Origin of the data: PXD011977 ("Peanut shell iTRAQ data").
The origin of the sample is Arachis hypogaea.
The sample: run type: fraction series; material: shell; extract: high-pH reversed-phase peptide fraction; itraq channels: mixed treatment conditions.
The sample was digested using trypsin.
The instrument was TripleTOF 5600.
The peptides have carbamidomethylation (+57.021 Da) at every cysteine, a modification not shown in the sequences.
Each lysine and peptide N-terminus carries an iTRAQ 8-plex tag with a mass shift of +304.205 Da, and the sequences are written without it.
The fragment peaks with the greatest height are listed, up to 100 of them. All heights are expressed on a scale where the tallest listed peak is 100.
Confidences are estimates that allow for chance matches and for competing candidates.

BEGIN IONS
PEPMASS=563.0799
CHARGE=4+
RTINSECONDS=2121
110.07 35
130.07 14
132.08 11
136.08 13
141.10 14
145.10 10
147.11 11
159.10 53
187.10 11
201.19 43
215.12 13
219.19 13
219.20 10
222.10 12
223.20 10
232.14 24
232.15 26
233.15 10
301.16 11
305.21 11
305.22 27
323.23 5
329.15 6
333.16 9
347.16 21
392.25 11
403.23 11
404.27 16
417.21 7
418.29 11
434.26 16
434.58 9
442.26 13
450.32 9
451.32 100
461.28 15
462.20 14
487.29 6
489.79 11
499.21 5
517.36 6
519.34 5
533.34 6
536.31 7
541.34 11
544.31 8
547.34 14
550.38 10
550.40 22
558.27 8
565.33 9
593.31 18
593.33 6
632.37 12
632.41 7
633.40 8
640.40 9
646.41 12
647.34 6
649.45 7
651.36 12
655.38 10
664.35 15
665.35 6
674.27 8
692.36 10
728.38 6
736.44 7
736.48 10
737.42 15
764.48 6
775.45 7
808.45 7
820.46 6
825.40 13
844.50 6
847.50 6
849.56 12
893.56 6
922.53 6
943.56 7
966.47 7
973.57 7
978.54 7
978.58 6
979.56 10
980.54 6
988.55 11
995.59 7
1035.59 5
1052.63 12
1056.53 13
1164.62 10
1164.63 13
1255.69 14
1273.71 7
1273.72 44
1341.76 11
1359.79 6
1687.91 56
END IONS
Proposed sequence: RFEALGWHVIWVK [almost certain]
PTMs: only the fixed ones | Precursor mass error: -8.4 ppm | Measured neutral mass: 2248.290 Da
Fragment assignments:
mz,ion
110.07,imm. H
305.21,intact tag
434.58,b8 3+
451.32,y1
461.28,b5 2+
489.79,b6 2+
550.38,y2
651.36,b8 2+
737.42,b3
808.45,b4
849.56,y4
978.58,b6
1164.63,b7